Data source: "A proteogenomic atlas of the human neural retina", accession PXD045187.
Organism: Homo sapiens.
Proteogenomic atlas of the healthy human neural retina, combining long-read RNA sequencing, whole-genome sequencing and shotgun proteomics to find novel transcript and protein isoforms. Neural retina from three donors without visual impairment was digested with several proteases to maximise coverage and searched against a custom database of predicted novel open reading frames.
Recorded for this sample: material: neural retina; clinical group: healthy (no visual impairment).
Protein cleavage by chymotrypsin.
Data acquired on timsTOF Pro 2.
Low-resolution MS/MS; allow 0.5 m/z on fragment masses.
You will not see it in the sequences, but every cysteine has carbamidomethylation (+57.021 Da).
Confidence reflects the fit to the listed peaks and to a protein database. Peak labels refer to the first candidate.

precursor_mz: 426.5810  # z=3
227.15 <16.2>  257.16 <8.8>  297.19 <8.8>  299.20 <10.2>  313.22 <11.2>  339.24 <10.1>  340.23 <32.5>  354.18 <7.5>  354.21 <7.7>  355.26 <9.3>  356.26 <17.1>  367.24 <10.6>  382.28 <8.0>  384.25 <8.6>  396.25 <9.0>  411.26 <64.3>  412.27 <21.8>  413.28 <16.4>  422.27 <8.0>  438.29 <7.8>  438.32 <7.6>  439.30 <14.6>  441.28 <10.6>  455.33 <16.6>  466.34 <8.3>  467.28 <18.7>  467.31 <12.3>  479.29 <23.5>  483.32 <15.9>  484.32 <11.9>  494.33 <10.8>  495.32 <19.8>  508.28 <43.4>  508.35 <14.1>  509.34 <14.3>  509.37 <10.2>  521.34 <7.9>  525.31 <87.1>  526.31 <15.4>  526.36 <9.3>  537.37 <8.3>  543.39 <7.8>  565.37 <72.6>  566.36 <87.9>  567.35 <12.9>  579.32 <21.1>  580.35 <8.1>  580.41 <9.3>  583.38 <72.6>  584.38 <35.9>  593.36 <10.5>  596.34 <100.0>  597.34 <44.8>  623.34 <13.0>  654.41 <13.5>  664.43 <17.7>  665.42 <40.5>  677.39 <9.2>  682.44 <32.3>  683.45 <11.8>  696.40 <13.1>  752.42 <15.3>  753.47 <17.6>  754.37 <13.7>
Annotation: y2 at 227.15; y3 at 340.23; y4 at 411.26; y5 at 525.31; y6 at 596.34; y8 at 752.42; b2 at 257.16; b3 at 356.26; b4 at 455.33; b6 at 583.38; b7 at 682.44; b8 at 753.47; b4-NH3 at 438.29; b7-H2O at 664.43; y5-NH3 or b5-H2O at 508.28; b6 13C at 584.38; y6 13C at 597.34; b7 13C at 683.45
What it could be:
1. QKVVAGVANALAH (secure, 99%)
Modified residues: none; Formula: C56H96N18O16; Precursor mass error: -3.1 ppm; Matched intensity: 47%; Bond coverage: 10 of 12; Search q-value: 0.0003; Measured neutral mass: 1276.721 Da; Termini: one end was not made by the enzyme